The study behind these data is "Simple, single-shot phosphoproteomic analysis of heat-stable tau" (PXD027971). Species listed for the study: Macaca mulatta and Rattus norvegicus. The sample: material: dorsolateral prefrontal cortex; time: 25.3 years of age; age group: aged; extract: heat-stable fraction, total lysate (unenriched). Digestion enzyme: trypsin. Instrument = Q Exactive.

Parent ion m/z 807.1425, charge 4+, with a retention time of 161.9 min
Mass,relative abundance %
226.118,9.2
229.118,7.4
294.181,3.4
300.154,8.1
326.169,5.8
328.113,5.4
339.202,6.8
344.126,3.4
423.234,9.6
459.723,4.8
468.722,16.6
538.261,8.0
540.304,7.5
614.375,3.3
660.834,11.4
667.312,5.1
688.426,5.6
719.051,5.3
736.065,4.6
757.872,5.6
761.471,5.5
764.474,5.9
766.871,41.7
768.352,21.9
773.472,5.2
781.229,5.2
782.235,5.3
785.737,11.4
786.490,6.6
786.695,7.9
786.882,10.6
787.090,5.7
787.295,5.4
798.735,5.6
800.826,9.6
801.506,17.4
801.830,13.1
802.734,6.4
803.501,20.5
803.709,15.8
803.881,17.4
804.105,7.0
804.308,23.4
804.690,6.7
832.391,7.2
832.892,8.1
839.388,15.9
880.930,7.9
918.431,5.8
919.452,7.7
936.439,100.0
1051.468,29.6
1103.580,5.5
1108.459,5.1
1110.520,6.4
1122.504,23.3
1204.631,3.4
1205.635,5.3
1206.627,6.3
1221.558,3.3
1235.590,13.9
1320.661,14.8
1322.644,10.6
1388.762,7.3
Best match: IDPLTLDGLHMLNDPDMVLADPATEDTFR
Estimated confidence: 95%
Theoretical neutral mass: 3224.5370 Da
Intensity explained: 43%
Fragment ions:
229.118	b2
300.154	internal LAD
326.169	b3
328.113	internal DPD
344.126	internal PDM
423.234	y3
459.723	y8-H2O^2
468.722	y8^2
538.261	y4
540.304	b5
768.352	y6
839.388	y7
880.930	b16^2
918.431	y8-H2O
936.439	y8
1051.468	y9
1122.504	y10
1206.627	b11
1235.590	y11